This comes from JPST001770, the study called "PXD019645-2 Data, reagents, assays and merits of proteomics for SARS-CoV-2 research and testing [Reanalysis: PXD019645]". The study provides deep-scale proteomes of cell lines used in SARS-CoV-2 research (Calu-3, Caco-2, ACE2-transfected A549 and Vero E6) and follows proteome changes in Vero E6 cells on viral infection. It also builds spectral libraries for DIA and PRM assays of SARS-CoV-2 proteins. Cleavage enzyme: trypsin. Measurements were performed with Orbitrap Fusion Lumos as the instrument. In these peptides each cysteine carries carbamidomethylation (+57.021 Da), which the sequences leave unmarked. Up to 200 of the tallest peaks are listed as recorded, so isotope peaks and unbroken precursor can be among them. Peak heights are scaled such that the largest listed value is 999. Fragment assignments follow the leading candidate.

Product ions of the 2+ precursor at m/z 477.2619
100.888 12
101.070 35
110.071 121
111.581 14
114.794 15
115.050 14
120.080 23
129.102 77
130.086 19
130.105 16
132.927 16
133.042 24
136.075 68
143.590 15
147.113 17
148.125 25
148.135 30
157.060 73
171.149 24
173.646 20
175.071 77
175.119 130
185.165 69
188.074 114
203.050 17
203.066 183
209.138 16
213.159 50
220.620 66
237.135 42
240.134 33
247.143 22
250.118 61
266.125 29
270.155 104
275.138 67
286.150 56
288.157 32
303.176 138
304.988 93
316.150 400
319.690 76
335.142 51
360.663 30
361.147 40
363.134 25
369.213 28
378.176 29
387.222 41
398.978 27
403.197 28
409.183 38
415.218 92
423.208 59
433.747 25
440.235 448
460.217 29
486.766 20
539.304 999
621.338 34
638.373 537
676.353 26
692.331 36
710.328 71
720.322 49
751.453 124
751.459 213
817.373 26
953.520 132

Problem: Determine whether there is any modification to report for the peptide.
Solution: No, none to report.

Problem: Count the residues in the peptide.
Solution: 8 residues in total.

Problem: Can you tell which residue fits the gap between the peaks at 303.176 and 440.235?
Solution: The peaks are 137.059 apart, matching histidine (H) with residue mass 137.059.

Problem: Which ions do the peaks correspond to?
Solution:
175.119,y1 +R
303.176,y2 +Q
440.235,y3 +H
539.304,y4 +V
270.155,y4++
638.373,y5 +V
319.690,y5++
751.459,y6 +L
433.747,y7++ +D
203.066,b2 +SD
316.150,b3 +L
415.218,b4 +V
286.150,y2-NH3
423.208,y3-NH3
175.071,a2
288.157,a3
387.222,a4
953.520,precursor
185.165,LV-CO internal
209.138,VH-CO internal
213.159,LV internal
237.135,VH internal
266.125,HQ internal
101.070,imm. Q
110.071,imm. H

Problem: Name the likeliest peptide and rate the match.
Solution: {"SDLVVHQR": "99%"}

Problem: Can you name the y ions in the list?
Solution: y1, y2, y3, y4, y5, y6 and y7.

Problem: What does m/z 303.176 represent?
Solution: Peak at m/z 303.176, assigned y2: the last 2 residues (QR), charge 1+.

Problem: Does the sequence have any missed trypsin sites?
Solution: Zero.

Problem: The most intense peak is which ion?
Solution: You are looking at y4 at m/z 539.304, which corresponds to the last 4 residues (VHQR), charge 1+.